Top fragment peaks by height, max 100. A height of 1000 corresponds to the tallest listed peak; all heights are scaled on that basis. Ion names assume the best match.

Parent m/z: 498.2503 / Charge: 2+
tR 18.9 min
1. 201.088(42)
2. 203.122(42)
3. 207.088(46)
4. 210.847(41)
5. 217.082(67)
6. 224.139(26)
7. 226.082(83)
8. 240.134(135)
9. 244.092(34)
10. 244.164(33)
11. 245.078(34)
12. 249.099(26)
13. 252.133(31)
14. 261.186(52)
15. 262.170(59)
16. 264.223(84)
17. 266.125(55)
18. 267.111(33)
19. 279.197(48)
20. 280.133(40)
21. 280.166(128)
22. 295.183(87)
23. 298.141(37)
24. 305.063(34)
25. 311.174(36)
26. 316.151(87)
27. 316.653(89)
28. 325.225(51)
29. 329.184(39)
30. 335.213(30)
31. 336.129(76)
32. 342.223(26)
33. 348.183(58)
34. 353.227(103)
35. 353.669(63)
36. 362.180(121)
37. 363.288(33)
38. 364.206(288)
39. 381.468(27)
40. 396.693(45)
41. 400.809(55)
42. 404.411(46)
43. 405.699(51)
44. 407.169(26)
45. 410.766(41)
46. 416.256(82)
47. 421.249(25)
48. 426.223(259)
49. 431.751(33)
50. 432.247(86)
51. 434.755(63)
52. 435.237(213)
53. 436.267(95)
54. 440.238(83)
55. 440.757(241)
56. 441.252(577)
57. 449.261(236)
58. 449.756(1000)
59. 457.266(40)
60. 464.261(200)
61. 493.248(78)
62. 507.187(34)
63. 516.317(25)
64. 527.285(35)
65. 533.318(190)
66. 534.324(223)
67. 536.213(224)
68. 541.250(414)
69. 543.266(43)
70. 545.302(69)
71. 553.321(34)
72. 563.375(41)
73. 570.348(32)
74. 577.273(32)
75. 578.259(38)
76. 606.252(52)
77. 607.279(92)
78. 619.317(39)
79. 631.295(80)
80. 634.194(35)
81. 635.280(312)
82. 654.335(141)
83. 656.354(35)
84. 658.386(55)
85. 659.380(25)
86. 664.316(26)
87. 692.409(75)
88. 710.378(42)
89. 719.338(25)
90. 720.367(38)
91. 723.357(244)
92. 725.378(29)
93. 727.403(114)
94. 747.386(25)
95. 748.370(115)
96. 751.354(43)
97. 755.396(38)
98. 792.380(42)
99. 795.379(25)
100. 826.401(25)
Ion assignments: 279.197 y2+ +QK(+4) | 416.256 y3+ +H | 545.302 y4+ +E | 658.386 y5+ +L | 261.186 y2-H2O+ | 262.170 y2-NH3+ | 527.285 y4-H2O+ | 727.403 y6-H3PO4+ | 364.206 y6-H3PO4++ | 240.134 b3-H3PO4+ | 619.317 b6-H3PO4+ | 747.386 b7-H3PO4+ | 449.261 p-H3PO4++
Top candidate: GLS(ph)LEHQK(+4) (prob. 90%)
Modified residues: phosphorylation on S3 and a SILAC label on K8
Intensity explained: 13%
Cleavages seen: 4 of 7
Source protein: Protein MTSS 2 (MTSS2, Q765P7)
Protein positions: 454-461
Residues whose order the peaks leave open: G1-S3, Q7-K8

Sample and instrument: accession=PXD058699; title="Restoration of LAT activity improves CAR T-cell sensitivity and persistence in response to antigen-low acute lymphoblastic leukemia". The sample originates from Homo sapiens. Conditions of this sample: strain: Jurkat (CD22BBz CAR clone) co-incubated with NALM6; material: cells; time: 15 min co-incubation; extract: phosphopeptides (TiO2 and Fe-NTA enrichment); fraction: high pH fraction 6. Peptides were produced with trypsin as the protease. Mass spectrometer: Q Exactive HF-X. Fragmentation method: HCD.